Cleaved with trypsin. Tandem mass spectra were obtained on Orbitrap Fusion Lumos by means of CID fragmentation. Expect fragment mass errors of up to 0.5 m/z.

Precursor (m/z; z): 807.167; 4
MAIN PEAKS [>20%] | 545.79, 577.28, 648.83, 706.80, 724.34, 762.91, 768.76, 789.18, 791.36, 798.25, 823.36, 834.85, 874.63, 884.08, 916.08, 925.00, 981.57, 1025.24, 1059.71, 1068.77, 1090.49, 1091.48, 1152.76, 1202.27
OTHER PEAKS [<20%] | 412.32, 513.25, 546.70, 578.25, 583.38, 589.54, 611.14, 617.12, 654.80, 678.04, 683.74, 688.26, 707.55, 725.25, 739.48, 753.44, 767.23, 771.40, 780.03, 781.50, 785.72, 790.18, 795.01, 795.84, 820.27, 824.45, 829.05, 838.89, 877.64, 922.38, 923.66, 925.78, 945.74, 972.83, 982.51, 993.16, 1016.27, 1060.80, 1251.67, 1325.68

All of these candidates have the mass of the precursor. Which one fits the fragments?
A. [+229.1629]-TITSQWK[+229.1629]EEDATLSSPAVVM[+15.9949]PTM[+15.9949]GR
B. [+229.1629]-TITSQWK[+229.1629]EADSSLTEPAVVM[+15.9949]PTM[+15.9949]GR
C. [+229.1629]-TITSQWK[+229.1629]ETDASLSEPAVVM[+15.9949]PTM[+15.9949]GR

Option A, [+229.1629]-TITSQWK[+229.1629]EEDATLSSPAVVM[+15.9949]PTM[+15.9949]GR. b and y ions matched: 21 for A, 13 for B and 16 for C.

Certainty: 0.99
Peak assignments:
577.28,y5+
724.34,y6+
823.36,y7+
412.32,y7++
922.38,y8+
1090.49,y10+
545.79,y10++
589.54,y11++
781.50,b9++
838.89,b10++
874.63,b11++
925.00,b12++
981.57,b13++
1025.24,b14++
1068.77,b15++
1152.76,b17++
1202.27,b18++
1251.67,b19++
1325.68,b20++
916.08,b12-H2O++
1016.27,b14-H2O++
1059.71,b15-H2O++
578.25,y5+ 13C
725.25,y6+ 13C
824.45,y7+ 13C
1091.48,y10+ 13C